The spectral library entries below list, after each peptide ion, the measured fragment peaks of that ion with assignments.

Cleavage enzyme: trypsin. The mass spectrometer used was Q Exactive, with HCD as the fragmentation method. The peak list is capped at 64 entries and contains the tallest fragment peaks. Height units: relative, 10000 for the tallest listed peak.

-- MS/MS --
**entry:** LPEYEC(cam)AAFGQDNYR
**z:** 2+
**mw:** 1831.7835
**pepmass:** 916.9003
No.	m/z	intensidade	atribuição
1	136.076	2079	Y immonium
2	169.134	1722
3	175.119	2632	y1
4	178.053	1218
5	183.149	2825	a2
6	197.129	3381
7	199.108	3599	internal PE-CO
8	210.026	921
9	211.144	3718	b2
10	227.103	10000	internal PE
11	249.160	703
12	251.068	1050
13	257.124	1426
14	265.119	1186	internal EY-CO
15	277.155	1462
16	293.113	1675	internal EY
17	303.112	869	internal C(cam)AA
18	311.171	854
19	322.176	1033	b3-H2O
20	328.198	932
21	338.182	1011	y2
22	340.187	3503	b3
23	343.107	753
24	356.193	1176
25	360.192	4712
26	366.202	851
27	367.162	1267
28	387.152	1193
29	390.166	4138	internal PEY
30	435.198	745	y3-NH3
31	445.281	1080
32	452.226	6323	y3
33	453.144	734	internal YEC(cam)
34	473.276	2009
35	475.256	1385
36	491.214	785
37	519.209	3118	internal PEYE
38	524.320	837
39	552.315	751
40	562.324	2695
41	567.254	1164	y4
42	587.359	1749
43	632.294	689	b5
44	661.359	2700
45	679.240	750	internal PEYEC(cam)
46	695.311	825	y5
47	724.259	2661
48	752.333	6782	y6
49	882.374	869	y7-NH3
50	898.287	1445
51	899.278	1617
52	899.401	7520	y7
53	970.438	7852	y8
54	973.502	1039
55	974.506	1416
56	1041.476	6182	y9
57	1184.482	815	y10-NH3
58	1201.507	8496	y10
59	1276.599	1129
60	1312.540	1429	y11-H2O
61	1330.550	6709	y11
62	1493.613	5938	y12
63	1604.641	901	y13-H2O
64	1622.656	3464	y13
Estimated probability: 99%

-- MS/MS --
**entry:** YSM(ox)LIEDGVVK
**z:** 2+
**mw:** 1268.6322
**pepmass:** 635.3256
No.	m/z	intensidade	atribuição
1	91.055	544
2	97.486	591
3	110.072	537
4	120.048	1049
5	120.081	1029
6	129.103	2411	y1-H2O
7	130.087	1528	y1-NH3
8	136.076	10000	Y immonium
9	143.082	645
10	147.113	2881	y1
11	154.050	1248
12	157.134	1077
13	169.134	699
14	171.077	748
15	175.119	2362
16	178.087	1106
17	199.181	590	internal LI-CO
18	212.103	938
19	213.087	1023
20	223.108	2362	a2
21	227.176	708	internal LI
22	228.171	621	y2-H2O
23	233.132	1594	internal M(ox)L-CO
24	235.075	2291	internal SM(ox)
25	243.134	660	internal IE
26	246.182	3032	y2
27	251.103	954	b2
28	254.176	555
29	261.127	785	internal M(ox)L
30	272.125	1094	internal DGV
31	272.186	701
32	302.099	634	internal EDG
33	316.130	1332
34	334.140	505	b3-CH4SO
35	348.159	1580	internal SM(ox)L
36	355.162	699
37	359.172	638
38	360.155	624
39	373.173	460
40	380.128	1813	b3-H2O
41	383.158	659
42	398.138	2446	b3
43	401.166	1108	internal EDGV
44	402.272	2910	y4
45	406.208	488
46	415.182	845	internal IEDG
47	423.236	4380
48	478.278	667
49	486.257	844
50	500.236	498
51	511.223	460	b4
52	514.251	1033
53	517.299	1882	y5
54	539.259	590
55	610.294	1417
56	618.290	995
57	628.332	912	y6-H2O
58	646.342	3562	y6
59	723.379	736
60	759.425	4194	y7
61	870.446	600
62	872.510	3518	y8
63	955.545	878	y9-CH4SO
64	1042.579	734	y10-CH4SO
Estimated probability: 99%

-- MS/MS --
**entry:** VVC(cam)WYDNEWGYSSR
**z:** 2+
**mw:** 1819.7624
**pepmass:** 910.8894
No.	m/z	intensidade	atribuição
1	129.103	1510
2	130.065	1525
3	132.081	1130
4	133.043	6782	C(cam) immonium
5	136.076	2581	Y immonium
6	157.134	1442
7	158.092	944	y1-NH3
8	159.092	10000	W immonium
9	169.086	829
10	170.060	1075
11	171.149	3875	a2
12	175.119	3196	y1
13	178.054	1700
14	185.129	1003
15	199.144	2561	b2
16	200.139	803
17	210.026	2966
18	215.139	839
19	216.103	862
20	245.077	1567
21	251.068	2791
22	260.106	1006	internal VC(cam)
23	262.151	1003	y2
24	268.165	903
25	278.175	1121
26	296.186	820
27	299.103	779
28	319.123	6108	internal C(cam)W-CO
29	347.118	2539	internal C(cam)W
30	349.183	2252	y3
31	359.175	3940	b3
32	402.115	2673
33	414.130	781
34	465.258	880
35	473.189	1125
36	501.183	3821
37	512.246	1313	y4
38	539.210	8369
39	569.269	4548	y5
40	572.222	2642
41	643.257	1692
42	645.358	1879
43	755.348	5640	y6
44	760.388	1331
45	803.300	1146	y12-NH3++
46	867.298	958
47	884.391	1368	y7
48	891.423	1630
49	902.370	1544	prec-NH3++
50	966.365	1260
51	981.408	923	y8-NH3
52	998.434	6616	y8
53	1001.437	1287
54	1020.467	1820
55	1065.434	798
56	1096.433	904	y9-NH3
57	1113.461	6426	y9
58	1206.532	2983
59	1276.524	9443	y10
60	1321.561	3467
61	1432.593	1105
62	1450.601	2191
63	1462.605	4509	y11
64	1622.635	2065	y12
Estimated probability: 99%

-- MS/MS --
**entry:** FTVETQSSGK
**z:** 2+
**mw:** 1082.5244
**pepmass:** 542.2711
No.	m/z	intensidade	atribuição
1	84.045	939	E-H2O immonium
2	84.082	1331	K-NH3 immonium
3	86.097	1450
4	97.488	607
5	101.072	1372	Q immonium
6	102.056	624	E immonium
7	110.072	374
8	116.071	570
9	119.082	553
10	120.081	10000	F immonium
11	129.102	2010	y1-H2O
12	130.087	638	y1-NH3
13	133.043	581
14	141.066	319
15	147.113	1311	y1
16	152.057	459
17	159.092	471
18	171.077	355
19	171.113	298
20	173.129	1968	internal TV-CO
21	176.107	5591
22	178.053	684
23	183.113	552	internal TV-H2O
24	186.092	514
25	197.129	822
26	201.124	1561	internal TV
27	203.118	431
28	204.135	745	y2
29	215.139	2610
30	221.129	4812	a2
31	229.118	873	internal VE
32	230.114	754	internal TQ
33	231.113	2700	b2-H2O
34	234.091	333
35	244.166	1703
36	248.161	426
37	249.124	1758	b2
38	282.120	335
39	283.123	635
40	283.140	564
41	291.167	1210	y3
42	312.156	322	internal TVE-H2O
43	323.136	529
44	325.188	370
45	330.165	305	internal TVE
46	330.182	514	b3-H2O
47	331.144	417
48	333.124	335
49	341.146	468
50	355.198	532
51	378.199	2184	y4
52	408.191	1692
53	489.232	492	y5-NH3
54	506.258	719	y5
55	578.297	507
56	589.297	376	y6-H2O
57	607.305	2852	y6
58	688.325	536	b6-H2O
59	718.337	1313	y7-H2O
60	736.348	3333	y7
61	739.328	509
62	835.417	2559	y8
63	840.376	383
64	936.466	900	y9
Estimated probability: 99%

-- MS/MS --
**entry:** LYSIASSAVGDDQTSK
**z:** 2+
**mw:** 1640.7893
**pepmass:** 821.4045
No.	m/z	intensidade	atribuição
1	129.102	992	y1-H2O
2	130.087	624	y1-NH3
3	136.071	755
4	136.076	10000	Y immonium
5	147.113	1156	y1
6	155.118	562
7	157.133	709	internal IA-CO
8	173.129	3464	internal SI-CO
9	185.128	854	internal IA
10	201.124	2272	internal SI
11	210.026	587
12	211.144	524
13	228.098	1068	internal ASS-H2O
14	234.145	1793	y2
15	246.109	703	internal ASS
16	249.160	9126	a2
17	251.103	1998	internal YS
18	254.150	991	internal SIA-H2O
19	270.145	526
20	272.161	2307	internal SIA
21	277.155	5996	b2
22	299.135	1065
23	303.170	505
24	317.182	772	y3-H2O
25	318.180	754
26	335.193	2224	y3
27	341.182	883
28	345.141	790	internal DQT
29	345.176	456	internal SSAV
30	346.176	9570	b3-H2O
31	359.194	488	internal SIAS
32	364.187	5615	b3
33	387.151	574	internal VGDD
34	390.203	508
35	410.203	668
36	415.197	446
37	416.141	691	internal GDDQ
38	416.213	812
39	417.214	1292
40	428.215	529
41	431.266	962
42	435.224	742	internal YSIA
43	445.241	1306	y4-H2O
44	446.224	1963	y4-NH3
45	449.276	685
46	463.251	2085	y4
47	481.242	620
48	499.177	624
49	499.253	598
50	561.252	574	y5-NH3
51	578.278	3606	y5
52	693.306	1881	y6
53	732.319	586	y7-H2O
54	750.326	8862	y7
55	831.383	462	y8-H2O
56	849.395	5298	y8
57	920.436	3027	y9
58	1007.466	3438	y10
59	1076.489	1019	y11-H2O
60	1094.497	5806	y11
61	1147.519	597	y12-H2O
62	1165.530	5439	y12
63	1278.622	781	y13
64	1365.657	1992	y14
Estimated probability: 99%